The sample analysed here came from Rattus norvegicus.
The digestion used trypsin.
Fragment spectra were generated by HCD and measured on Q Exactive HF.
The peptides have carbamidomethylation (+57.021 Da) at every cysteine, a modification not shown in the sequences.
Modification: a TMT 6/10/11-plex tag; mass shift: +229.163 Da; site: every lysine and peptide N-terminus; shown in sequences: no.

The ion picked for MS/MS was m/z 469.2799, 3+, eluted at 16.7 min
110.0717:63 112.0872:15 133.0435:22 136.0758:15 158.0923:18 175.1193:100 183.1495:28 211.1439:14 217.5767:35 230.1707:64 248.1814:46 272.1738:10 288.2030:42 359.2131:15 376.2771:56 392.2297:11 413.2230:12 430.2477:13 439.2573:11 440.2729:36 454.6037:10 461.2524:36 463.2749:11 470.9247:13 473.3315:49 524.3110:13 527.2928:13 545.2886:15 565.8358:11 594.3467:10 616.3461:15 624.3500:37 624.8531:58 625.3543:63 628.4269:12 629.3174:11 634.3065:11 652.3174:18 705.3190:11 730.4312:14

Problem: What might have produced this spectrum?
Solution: EYKPPGTR
Assignment confidence: near certain, 99%
Not ruled out: none close

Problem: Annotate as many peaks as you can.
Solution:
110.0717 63 ?
112.0872 15 imm R-NH3
133.0435 22 ?
136.0758 15 imm Y
158.0923 18 y1-NH3+
175.1193 100 y1+
183.1495 28 ?
211.1439 14 ?
217.5767 35 ?
230.1707 64 tag ion
248.1814 46 ?
272.1738 10 ?
288.2030 42 ?
359.2131 15 b1+
376.2771 56 ?
392.2297 11 ?
413.2230 12 ?
430.2477 13 y4+
439.2573 11 ?
440.2729 36 b3++
454.6037 10 ?
461.2524 36 ?
463.2749 11 p-H2O+++
470.9247 13 ?
473.3315 49 ?
524.3110 13 y7++
527.2928 13 y5+
545.2886 15 ?
565.8358 11 b6++
594.3467 10 ?
616.3461 15 ?
624.3500 37 ?
624.8531 58 ?
625.3543 63 ?
628.4269 12 ?
629.3174 11 ?
634.3065 11 ?
652.3174 18 ?
705.3190 11 ?
730.4312 14 ?

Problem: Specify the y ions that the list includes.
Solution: y1, y4, y5 and y7.

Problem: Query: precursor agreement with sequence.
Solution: The error is +3.4 ppm, given a calculated m/z of 469.2783.

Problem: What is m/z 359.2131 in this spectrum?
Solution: m/z 359.2131, ion b1+, the first residue (E), charge 1+.